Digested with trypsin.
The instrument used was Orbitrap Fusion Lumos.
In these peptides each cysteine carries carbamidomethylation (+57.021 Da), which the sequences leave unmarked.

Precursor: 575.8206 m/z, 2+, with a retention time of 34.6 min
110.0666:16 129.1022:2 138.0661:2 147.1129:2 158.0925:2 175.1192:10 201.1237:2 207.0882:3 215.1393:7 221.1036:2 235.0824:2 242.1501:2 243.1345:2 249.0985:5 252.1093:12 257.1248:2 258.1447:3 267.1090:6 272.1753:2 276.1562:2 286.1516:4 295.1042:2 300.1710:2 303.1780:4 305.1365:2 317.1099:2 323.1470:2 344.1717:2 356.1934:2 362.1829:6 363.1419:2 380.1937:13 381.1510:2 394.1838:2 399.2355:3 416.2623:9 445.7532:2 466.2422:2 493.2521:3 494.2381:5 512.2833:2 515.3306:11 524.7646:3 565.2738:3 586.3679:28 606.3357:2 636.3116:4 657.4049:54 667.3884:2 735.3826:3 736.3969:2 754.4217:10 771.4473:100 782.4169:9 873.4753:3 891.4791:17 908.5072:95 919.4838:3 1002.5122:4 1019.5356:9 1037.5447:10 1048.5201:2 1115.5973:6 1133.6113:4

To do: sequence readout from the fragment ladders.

The precursor m/z of 575.8206 at charge 2+ translates to a neutral mass of 1149.627 Da.

y series | from C-terminus | start H2O + H+ (19.018):
y1 175.1192: +156.1014 = R
y2 303.1780: +128.0588 = Q
y3 416.2623: +113.0843 = L/I
y4 515.3306: +99.0683 = V
y5 586.3679: +71.0373 = A
y6 657.4049: +71.0370 = A
y7 771.4473: +114.0424 = N
y8 908.5072: +137.0599 = H
y9 1037.5447: +129.0375 = E
From the final y ion to the whole peptide (MH+): 113.09 = L/I

b ions in order from the N-terminus, measured from a proton (1.007):
b2 243.1345: +242.1272 = a gap that may be E + L/I, or K + N (this step gives no order)
b3 380.1937: +137.0592 = H
b4 494.2381: +114.0444 = N
b5 565.2738: +71.0357 = A
b6 636.3116: +71.0378 = A
b7 735.3826: +99.0710 = V
From the last b ion to the whole peptide (MH+ - H2O): 397.24 = residues left unassigned

Matched peptide: LEHNAAVLQR. Calculated mass: 1149.625 Da. The mass differences alone cannot distinguish L from I.

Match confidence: confident, 99%
Identified fragments: [(158.0925, "y1-NH3"), (175.1192, "y1"), (215.1393, "a2"), (242.1501, "LQ internal"), (243.1345, "b2"), (249.0985, "EH-H2O internal"), (252.1093, "HN internal"), (257.1248, "NAA internal"), (267.1090, "EH internal"), (286.1516, "y2-NH3"), (303.1780, "y2"), (323.1470, "HNA internal"), (356.1934, "NAAV internal"), (362.1829, "b3-H2O"), (363.1419, "EHN-H2O internal"), (380.1937, "b3"), (381.1510, "EHN internal"), (394.1838, "HNAA internal"), (399.2355, "y3-NH3"), (416.2623, "y3"), (466.2422, "a4"), (494.2381, "b4"), (515.3306, "y4"), (565.2738, "b5"), (586.3679, "y5"), (636.3116, "b6"), (657.4049, "y6"), (735.3826, "b7"), (754.4217, "y7-NH3"), (771.4473, "y7"), (891.4791, "y8-NH3"), (908.5072, "y8"), (1019.5356, "y9-H2O"), (1037.5447, "y9")]